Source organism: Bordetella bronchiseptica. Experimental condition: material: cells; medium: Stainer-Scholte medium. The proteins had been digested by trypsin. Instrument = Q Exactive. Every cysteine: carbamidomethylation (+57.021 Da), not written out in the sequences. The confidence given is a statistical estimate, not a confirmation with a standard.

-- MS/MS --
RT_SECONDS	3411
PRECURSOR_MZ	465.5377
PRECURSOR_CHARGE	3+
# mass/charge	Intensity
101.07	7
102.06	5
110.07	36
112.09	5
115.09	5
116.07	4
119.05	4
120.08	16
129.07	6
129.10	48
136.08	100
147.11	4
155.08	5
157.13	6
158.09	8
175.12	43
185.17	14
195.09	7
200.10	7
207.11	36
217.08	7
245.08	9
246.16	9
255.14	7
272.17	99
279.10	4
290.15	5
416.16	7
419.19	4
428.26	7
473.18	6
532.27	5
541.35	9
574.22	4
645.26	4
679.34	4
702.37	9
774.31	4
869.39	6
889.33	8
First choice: AYDEATGHYDPR
Probability: 0.60
Other possibilities: other - 0.40
Measured neutral mass: 1393.591 Da
Peaks accounted for: {"102.06": "imm. E", "110.07": "imm. H", "112.09": "imm. R-NH3", "136.08": "imm. Y", "158.09": "y1-NH3", "175.12": "y1", "195.09": "internal GH", "207.11": "a2", "217.08": "internal DE-CO", "245.08": "internal DE", "255.14": "y2-NH3", "272.17": "y2", "279.10": "internal YD", "416.16": "internal HYD", "473.18": "internal GHYD"}